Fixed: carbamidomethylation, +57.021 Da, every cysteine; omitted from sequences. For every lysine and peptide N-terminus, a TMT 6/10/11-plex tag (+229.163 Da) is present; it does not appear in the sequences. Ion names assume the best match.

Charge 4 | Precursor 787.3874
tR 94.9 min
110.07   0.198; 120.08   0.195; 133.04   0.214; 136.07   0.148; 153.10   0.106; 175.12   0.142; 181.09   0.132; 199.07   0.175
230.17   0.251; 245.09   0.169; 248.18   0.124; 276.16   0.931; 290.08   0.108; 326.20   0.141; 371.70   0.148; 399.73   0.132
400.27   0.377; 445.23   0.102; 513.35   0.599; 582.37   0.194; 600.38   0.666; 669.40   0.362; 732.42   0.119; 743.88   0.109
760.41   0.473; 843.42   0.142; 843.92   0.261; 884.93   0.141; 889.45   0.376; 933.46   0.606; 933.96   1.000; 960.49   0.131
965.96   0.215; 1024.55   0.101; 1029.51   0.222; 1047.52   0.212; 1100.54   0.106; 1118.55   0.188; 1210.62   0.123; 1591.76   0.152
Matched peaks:
175.12 → y1 +R
276.16 → y2 +T
1024.55 → y6
1210.62 → y7 +W
843.42 → y11^2
400.27 → b2 +GI
513.35 → b3 +L
600.38 → b4 +S
760.41 → b5 +C
889.45 → b6 +E
960.49 → b7 +A
1047.52 → b8 +S
1118.55 → b9 +A
582.37 → b4-H2O
1029.51 → b8-H2O
1100.54 → b9-H2O
732.42 → a5
245.09 → internal PM(ox)
290.08 → internal CE
120.08 → F immonium
133.04 → C(cam) immonium
230.17 → intact tag
843.92 → y11^2 13C
Top hit: GILSCEASAVPM(ox)AEFQWFKEDTR [firm]
Mods: oxidation on M12 | Precursor error: -13.1 ppm | Explained intensity: 61% | Protein: Opioid binding protein/cell adhesion molecule-like (Opcml, G5E8G3) | Protein positions: 240-262 | Taxon: Mus musculus | Precursor neutral mass: 3145.520 Da | Residues the ladder does not order: G1-I2, V10-M12, A13-Q16, F18-D21

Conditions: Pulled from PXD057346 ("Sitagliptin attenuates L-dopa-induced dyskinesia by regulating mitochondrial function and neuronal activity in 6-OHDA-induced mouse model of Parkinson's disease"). The sample was taken from Mus musculus. Experimental condition: run type: fraction series; material: striatum; mixed conditions: vehicle + L-dopa and sitagliptin + L-dopa; fraction: fraction 07. Cleavage enzyme: trypsin. Setup: Orbitrap Exploris 240, HCD.